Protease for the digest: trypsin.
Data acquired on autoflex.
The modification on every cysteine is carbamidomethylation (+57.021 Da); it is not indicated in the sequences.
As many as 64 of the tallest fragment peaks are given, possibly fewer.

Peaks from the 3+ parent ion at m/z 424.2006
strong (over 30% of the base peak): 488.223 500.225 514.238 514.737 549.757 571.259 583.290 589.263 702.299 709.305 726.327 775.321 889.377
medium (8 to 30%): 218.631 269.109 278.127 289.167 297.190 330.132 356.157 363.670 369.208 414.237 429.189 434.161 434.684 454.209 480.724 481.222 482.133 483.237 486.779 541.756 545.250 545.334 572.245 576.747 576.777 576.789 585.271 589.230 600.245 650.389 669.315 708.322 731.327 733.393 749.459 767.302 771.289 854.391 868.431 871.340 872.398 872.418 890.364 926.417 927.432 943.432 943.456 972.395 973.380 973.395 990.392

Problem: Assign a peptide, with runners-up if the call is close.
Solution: TAAGLMHTFNAH
Probability correct: 99%
Next best: none

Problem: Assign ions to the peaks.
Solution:
363.670,y6^2+
414.237,b5
429.189,y7^2+
483.237,internal-LMHT
488.223,y4
500.225,internal-HTFN
514.238,y9^2+
514.737,y9^2+ isotope
549.757,y10^2+
571.259,y5-H2O
572.245,y5-NH3
576.777,y11-NH3^2+
585.271,y11^2+
589.263,y5
708.322,y6-H2O
709.305,y6-NH3
726.327,y6

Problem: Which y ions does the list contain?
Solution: y4, y5, y6, y7, y9, y10 and y11.